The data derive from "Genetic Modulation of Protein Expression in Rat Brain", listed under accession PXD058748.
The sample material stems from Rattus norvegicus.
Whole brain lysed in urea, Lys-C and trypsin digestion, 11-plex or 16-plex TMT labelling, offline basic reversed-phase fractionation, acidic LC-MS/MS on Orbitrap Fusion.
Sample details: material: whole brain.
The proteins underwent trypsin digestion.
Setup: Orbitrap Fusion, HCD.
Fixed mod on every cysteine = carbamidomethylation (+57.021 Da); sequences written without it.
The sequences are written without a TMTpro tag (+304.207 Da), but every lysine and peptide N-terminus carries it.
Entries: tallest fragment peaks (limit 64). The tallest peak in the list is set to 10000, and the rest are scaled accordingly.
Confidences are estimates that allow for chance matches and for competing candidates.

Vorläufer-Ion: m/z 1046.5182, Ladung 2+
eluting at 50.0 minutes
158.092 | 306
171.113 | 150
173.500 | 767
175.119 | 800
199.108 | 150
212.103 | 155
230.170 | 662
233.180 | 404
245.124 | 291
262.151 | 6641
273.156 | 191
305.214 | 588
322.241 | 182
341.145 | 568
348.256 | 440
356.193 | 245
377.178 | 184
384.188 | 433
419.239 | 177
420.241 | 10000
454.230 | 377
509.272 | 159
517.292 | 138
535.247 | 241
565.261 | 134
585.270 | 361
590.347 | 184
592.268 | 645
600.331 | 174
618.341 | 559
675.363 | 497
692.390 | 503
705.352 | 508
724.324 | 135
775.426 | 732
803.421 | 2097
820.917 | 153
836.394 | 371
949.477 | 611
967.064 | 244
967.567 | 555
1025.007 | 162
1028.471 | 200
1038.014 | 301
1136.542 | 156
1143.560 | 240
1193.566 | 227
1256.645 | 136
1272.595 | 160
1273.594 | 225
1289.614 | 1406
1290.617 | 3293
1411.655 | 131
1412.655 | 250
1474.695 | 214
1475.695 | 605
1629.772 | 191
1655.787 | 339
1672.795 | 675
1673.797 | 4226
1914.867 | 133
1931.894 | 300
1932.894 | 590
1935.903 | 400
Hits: {"DPTGQPGGELMLGGTDSR": "99%"}
PTMs: only the fixed ones | Calculated mass: 2091.0227 Da | Precursor error: -0.4 ppm | Intensity explained: 66% | Bond coverage: 13 of 17 | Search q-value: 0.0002 | Organism: Rattus norvegicus
Peaks accounted for: 158.092 -> y1-NH3 | 171.113 -> internal LG | 175.119 -> y1 | 199.108 -> internal PT | 212.103 -> internal PGG | 245.124 -> y2-NH3 | 262.151 -> y2 | 305.214 -> whole tag | 341.145 -> internal PGGE | 377.178 -> y3 | 384.188 -> internal PTGQ | 420.241 -> b1 | 454.230 -> internal PGGEL | 517.292 -> b2 | 535.247 -> y5 | 585.270 -> internal PGGELM | 590.347 -> a3 | 592.268 -> y6 | 600.331 -> b3-H2O | 618.341 -> b3 | 675.363 -> b4 | 705.352 -> y7 | 775.426 -> a5 | 803.421 -> b5 | 836.394 -> y8 | 949.477 -> y9 | 1038.014 -> p-NH3^2 | 1143.560 -> b9 | 1256.645 -> b10 | 1272.595 -> y13-NH3 | 1273.594 -> y13-NH3 isotope | 1289.614 -> y13 | 1474.695 -> y15 | 1672.795 -> y17